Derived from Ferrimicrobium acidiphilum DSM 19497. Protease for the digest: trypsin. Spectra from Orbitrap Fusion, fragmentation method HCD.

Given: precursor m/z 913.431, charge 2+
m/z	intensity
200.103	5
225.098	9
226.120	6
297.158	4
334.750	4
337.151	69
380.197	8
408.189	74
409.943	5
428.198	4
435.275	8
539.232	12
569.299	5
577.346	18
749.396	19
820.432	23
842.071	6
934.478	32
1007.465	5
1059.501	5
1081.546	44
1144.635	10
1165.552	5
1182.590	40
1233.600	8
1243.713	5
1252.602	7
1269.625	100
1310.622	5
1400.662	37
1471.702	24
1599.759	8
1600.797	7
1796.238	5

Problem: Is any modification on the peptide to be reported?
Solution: No modifications to list.

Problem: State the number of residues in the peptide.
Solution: Length: 17 residues.

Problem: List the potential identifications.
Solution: EPQAMSTFNAGDAAFLR (almost certain, 99%)

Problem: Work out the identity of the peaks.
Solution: 200.103 is internal QA, 226.120 is internal PQ, 297.158 is internal PQA, 337.151 is b_3-H2O, 408.189 is b_4-H2O, 428.198 is internal PQAM, 435.275 is y_3, 539.232 is b_5-H2O, 577.346 is y_5, 749.396 is y_7, 820.432 is y_8, 934.478 is y_9, 1081.546 is y_10, 1182.590 is y_11, 1252.602 is y_12-NH3, 1269.625 is y_12, 1400.662 is y_13, 1471.702 is y_14, 1599.759 is y_15

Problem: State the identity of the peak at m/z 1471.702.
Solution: The peak at m/z 1471.702 is the ion y_14, which here means the last 14 residues (AMSTFNAGDAAFLR), charge 1+.

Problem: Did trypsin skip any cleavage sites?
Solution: No, none.

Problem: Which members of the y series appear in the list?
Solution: y3, y5, y7, y8, y9, y10, y11, y12, y13, y14 and y15.

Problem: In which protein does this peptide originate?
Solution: Putative ABC transporter-binding protein (FEAC_27220, A0A0D8FQH5), residues 271 to 287.